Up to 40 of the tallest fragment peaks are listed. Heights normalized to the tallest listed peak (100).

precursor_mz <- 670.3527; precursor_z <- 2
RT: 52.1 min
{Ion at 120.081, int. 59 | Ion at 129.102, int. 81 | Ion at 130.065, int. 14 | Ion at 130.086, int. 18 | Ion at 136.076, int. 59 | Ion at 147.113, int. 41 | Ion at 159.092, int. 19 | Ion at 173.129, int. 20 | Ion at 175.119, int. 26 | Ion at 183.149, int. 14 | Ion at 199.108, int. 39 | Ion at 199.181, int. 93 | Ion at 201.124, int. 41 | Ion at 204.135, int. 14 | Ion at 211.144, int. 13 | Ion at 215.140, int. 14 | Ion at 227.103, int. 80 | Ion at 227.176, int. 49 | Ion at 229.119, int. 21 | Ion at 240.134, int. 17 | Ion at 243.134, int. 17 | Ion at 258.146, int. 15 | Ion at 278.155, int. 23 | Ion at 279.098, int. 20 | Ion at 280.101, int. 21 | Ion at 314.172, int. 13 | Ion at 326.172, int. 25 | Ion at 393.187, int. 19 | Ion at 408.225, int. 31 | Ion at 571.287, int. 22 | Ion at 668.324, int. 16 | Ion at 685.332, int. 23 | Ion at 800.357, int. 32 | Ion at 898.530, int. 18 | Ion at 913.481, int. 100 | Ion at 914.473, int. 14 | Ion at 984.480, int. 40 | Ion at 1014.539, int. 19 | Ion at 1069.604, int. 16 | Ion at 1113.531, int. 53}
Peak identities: 147.113 is y1 +K; 1014.539 is y9; 227.103 is b2 +PE; 326.172 is b3 +V; 129.102 is y1-H2O; 130.086 is y1-NH3; 199.108 is a2; 314.172 is int. EAL; 668.324 is int. PEALEQ
Shortlist:
#1 PEVTPEALEQVK [0.45]
#2 PLDEARNPAATGK [0.25]
#3 something unlisted [0.30]
More than one peptide fits the precursor and some of the fragments.

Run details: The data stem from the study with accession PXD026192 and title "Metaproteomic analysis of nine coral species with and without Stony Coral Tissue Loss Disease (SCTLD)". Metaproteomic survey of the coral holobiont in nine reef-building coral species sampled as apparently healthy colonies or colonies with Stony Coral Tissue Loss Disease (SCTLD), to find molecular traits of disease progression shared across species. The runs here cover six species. Recorded for this sample: organism: Pseudodiploria clivosa; material: coral nubbin (tissue with skeleton). Protein digestion was performed with trypsin. Which instrument? Orbitrap Fusion Lumos.